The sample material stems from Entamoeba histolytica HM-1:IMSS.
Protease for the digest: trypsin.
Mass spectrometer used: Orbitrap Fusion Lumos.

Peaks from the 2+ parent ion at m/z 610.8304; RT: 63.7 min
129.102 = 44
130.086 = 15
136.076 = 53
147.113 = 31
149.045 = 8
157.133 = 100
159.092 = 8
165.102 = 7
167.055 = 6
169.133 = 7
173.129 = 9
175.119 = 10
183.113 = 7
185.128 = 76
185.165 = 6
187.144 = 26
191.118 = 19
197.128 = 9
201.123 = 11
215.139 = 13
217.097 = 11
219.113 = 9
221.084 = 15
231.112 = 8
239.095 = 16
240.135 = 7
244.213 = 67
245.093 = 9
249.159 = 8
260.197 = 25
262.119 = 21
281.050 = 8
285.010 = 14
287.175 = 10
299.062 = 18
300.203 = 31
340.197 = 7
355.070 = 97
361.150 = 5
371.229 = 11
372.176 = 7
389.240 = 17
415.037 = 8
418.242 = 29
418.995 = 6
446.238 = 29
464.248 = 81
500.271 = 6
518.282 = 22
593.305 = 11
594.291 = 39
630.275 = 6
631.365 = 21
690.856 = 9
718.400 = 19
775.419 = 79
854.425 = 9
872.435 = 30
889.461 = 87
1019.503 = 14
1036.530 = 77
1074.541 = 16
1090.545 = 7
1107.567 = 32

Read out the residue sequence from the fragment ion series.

The precursor sits at m/z 610.8304 with charge 2+, so the neutral mass is 1219.646 Da.

The y ions, taken from the C-terminus, build up from water plus a proton (19.018):
y1 147.113: +128.095 = K
y2 260.197: +113.084 = L/I
y3 389.240: +129.043 = E
y4 518.282: +129.042 = E
y5 631.365: +113.083 = L/I
y6 718.400: +87.035 = S
y7 775.419: +57.019 = G
y8 889.461: +114.042 = N
y9 1036.530: +147.069 = F
y10 1107.567: +71.037 = A
Remaining mass between the last y ion and MH+: 113.09 = L/I

The b ions, taken from the N-terminus, build up from a proton (1.007):
b2 185.128: +184.121 = a gap that may be A + L/I (this step gives no order)
b4 446.238: +261.110 = a gap that may be F + N (this step gives no order)
b 1074.541: +628.303 = a gap (residues unknown)
Final b -> MH+ less water: 128.10 = K

The peptide that matches is LAFNGSLEELK, with a calculated mass of 1219.645 Da. These steps cannot tell L from I.

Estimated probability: 0.99
Peak assignments: 129.102 = y1-H2O, 130.086 = y1-NH3, 147.113 = y1, 157.133 = a2, 173.129 = internal SL-CO, 183.113 = internal SL-H2O, 185.128 = b2, 191.118 = internal AF-CO, 201.123 = internal SL, 219.113 = internal AF, 260.197 = y2, 262.119 = internal FN, 371.229 = y3-H2O, 372.176 = internal LEE, 389.240 = y3, 418.242 = a4, 446.238 = b4, 500.271 = y4-H2O, 518.282 = y4, 631.365 = y5, 718.400 = y6, 775.419 = y7, 872.435 = y8-NH3, 889.461 = y8, 1019.503 = y9-NH3, 1036.530 = y9, 1074.541 = b10, 1090.545 = y10-NH3, 1107.567 = y10